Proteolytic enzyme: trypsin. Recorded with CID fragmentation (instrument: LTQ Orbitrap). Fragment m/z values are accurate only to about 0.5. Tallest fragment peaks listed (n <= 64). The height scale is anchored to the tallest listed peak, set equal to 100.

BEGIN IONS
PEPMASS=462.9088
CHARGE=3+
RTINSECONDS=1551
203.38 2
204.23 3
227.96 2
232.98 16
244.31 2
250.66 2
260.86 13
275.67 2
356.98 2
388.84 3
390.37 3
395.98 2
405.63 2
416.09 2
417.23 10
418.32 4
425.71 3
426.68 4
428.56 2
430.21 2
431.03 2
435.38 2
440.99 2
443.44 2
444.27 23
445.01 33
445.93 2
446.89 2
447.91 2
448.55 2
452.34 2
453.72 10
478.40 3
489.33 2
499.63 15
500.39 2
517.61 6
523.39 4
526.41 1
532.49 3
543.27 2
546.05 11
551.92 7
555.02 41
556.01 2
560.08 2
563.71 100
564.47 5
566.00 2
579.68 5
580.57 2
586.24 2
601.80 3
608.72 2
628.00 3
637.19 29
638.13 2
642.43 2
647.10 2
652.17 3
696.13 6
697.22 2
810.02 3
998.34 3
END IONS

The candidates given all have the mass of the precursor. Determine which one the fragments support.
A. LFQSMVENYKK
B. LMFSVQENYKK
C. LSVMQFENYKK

LFQSMVENYKK, candidate A. Counting the matched b and y ions gives 9 for A, 4 for B and 5 for C.

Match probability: 95%
Peak labels: y_4+ 551.92; y_6++ 390.37; y_8+ 998.34; y_8++ 499.63; y_9++ 563.71; y_10++ 637.19; b_2+ 260.86; b_3+ 388.84; a_2+ 232.98; y_9-NH3++ or y_9-H2O++ 555.02